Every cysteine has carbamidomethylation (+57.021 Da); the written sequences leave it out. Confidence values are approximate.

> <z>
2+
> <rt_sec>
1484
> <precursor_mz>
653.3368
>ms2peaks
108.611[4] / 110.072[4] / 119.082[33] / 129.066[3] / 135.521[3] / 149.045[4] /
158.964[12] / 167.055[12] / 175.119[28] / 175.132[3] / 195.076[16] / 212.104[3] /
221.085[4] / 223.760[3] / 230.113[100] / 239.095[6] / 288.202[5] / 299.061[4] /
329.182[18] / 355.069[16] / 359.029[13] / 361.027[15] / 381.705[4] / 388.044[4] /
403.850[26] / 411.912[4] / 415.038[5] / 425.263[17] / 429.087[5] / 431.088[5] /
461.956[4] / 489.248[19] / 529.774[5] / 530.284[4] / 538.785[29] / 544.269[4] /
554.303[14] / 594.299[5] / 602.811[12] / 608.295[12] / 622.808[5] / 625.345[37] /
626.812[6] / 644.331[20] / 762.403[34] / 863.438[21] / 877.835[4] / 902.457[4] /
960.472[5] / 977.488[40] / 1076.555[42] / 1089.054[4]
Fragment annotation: 175.119 = y1 +R, 288.202 = y2 +L, 425.263 = y3 +H, 554.303 = y4 +E, 625.345 = y5 +A, 762.403 = y6 +H, 381.705 = y6(2+), 863.438 = y7 +T, 977.488 = y8 +N, 489.248 = y8(2+), 1076.555 = y9 +V, 538.785 = y9(2+), 602.811 = y10(2+) +Q, 230.113 = b2 +TQ, 329.182 = b3 +V, 544.269 = b5 +NT, 960.472 = y8-NH3, 529.774 = y9-H2O(2+), 594.299 = y10-NH3(2+), 212.104 = b2-H2O, 644.331 = parent-H2O(2+), 110.072 = Imm-H
Sequence: TQVNTHAEHLR (high, 99%)
Modifications: none
Molecular formula: C54H88N20O18
Backbone bonds with an ion: 10 of 10
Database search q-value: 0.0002
Organism: Felis catus
Residues whose order the peaks leave open: none

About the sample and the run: Sampled organism(s): Felis catus. Conditions of this sample: strain: domestic short hair; material: kidney; health: AA amyloidosis with renal failure; setting: animal shelter. Digestion enzyme: trypsin. These are HCD spectra acquired on Q Exactive.